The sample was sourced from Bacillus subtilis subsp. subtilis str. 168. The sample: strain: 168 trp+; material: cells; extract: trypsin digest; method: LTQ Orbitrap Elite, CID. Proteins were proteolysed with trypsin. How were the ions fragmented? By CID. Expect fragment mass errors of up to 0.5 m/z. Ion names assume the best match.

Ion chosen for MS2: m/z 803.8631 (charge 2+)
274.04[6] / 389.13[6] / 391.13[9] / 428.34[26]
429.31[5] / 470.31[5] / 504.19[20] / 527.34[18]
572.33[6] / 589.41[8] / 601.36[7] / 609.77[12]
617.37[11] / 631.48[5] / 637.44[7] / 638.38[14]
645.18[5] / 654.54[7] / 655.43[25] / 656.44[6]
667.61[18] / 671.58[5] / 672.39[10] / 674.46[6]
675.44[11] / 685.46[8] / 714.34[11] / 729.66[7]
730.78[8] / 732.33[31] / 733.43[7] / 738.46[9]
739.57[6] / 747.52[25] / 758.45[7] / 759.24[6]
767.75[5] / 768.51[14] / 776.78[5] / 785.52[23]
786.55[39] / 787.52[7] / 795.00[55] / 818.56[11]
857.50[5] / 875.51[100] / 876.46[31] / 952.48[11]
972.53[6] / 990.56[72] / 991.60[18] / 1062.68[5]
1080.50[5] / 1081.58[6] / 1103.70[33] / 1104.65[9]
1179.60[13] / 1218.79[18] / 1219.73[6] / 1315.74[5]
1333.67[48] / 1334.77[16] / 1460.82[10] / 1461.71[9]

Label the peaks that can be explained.
428.34 (y4), 527.34 (y5), 655.43 (y6), 818.56 (y7), 875.51 (y8), 990.56 (y9), 1103.70 (y10), 1218.79 (y11), 609.77 (y11^2), 1333.67 (y12), 667.61 (y12^2), 747.52 (y13^2), 389.13 (b3), 504.19 (b4), 617.37 (b5), 732.33 (b6), 952.48 (b8), 1080.50 (b9), 1179.60 (b10), 1460.82 (b13), 637.44 (y6-18), 638.38 (y6-17), 857.50 (y8-18), 972.53 (y9-18), 1315.74 (y12-18), 738.46 (y13-18^2), 714.34 (b6-18), 589.41 (a5), 795.00 (parent-18^2), 429.31 (y4+i), 656.44 (y6+i), 733.43 (b6+i), 876.46 (y8+i), 991.60 (y9+i), 1104.65 (y10+i), 1219.73 (y11+i), 1334.77 (y12+i), 1461.71 (b13+i)

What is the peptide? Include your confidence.
1. LC(+57.02)DDLDGYQVSGHK: 99%

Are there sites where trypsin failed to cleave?
Zero.

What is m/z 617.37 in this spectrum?
Peak m/z 617.37 -> b5: the first 5 residues (LCDDL), charge 1+.

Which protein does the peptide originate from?
Zinc-specific metallo-regulatory protein (zur, P54479), residues 112 to 125.

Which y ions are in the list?
y4, y5, y6, y7, y8, y9, y10, y11, y12 and y13.